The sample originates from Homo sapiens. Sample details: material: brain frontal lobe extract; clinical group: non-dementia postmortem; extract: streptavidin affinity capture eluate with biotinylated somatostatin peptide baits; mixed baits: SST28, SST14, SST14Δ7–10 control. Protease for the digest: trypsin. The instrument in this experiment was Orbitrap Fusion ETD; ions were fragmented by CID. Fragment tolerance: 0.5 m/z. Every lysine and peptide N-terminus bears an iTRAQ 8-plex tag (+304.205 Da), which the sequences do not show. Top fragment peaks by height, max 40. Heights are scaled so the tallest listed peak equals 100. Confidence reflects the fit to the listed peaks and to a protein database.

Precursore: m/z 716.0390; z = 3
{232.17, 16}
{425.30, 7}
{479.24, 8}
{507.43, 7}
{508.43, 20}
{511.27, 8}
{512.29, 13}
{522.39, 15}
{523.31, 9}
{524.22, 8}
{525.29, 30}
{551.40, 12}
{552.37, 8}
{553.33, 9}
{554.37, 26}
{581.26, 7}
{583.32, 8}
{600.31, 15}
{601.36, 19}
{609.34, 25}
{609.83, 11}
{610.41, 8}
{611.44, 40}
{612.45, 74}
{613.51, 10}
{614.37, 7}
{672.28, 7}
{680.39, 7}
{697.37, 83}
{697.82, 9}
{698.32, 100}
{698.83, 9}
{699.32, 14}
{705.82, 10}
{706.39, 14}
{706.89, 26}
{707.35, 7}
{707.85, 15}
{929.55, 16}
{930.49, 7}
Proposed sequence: IVYGHLDDPASQEIER, probability 0.90
Mods: only the fixed ones; Molecular formula: C87[13C]7H148N25[15N]O31; Calculated monoisotopic mass: 2145.1009 Da; Explained intensity: 11%; Protein match: Aconitate hydratase, mitochondrial (ACO2, Q99798)
Assigned peaks:
{232.17, 16} <n/a>
{425.30, 7} <n/a>
{479.24, 8} <n/a>
{507.43, 7} <n/a>
{508.43, 20} <n/a>
{511.27, 8} <n/a>
{512.29, 13} <n/a>
{522.39, 15} <n/a>
{523.31, 9} <n/a>
{524.22, 8} <n/a>
{525.29, 30} <n/a>
{551.40, 12} <n/a>
{552.37, 8} <n/a>
{553.33, 9} <n/a>
{554.37, 26} <n/a>
{581.26, 7} <n/a>
{583.32, 8} <n/a>
{600.31, 15} <b8-H2O++>
{601.36, 19} <n/a>
{609.34, 25} <b8++>
{609.83, 11} <n/a>
{610.41, 8} <n/a>
{611.44, 40} <n/a>
{612.45, 74} <n/a>
{613.51, 10} <n/a>
{614.37, 7} <n/a>
{672.28, 7} <n/a>
{680.39, 7} <b3>
{697.37, 83} <n/a>
{697.82, 9} <n/a>
{698.32, 100} <n/a>
{698.83, 9} <n/a>
{699.32, 14} <n/a>
{705.82, 10} <y12++>
{706.39, 14} <n/a>
{706.89, 26} <n/a>
{707.35, 7} <n/a>
{707.85, 15} <n/a>
{929.55, 16} <y8>
{930.49, 7} <y8 M+1>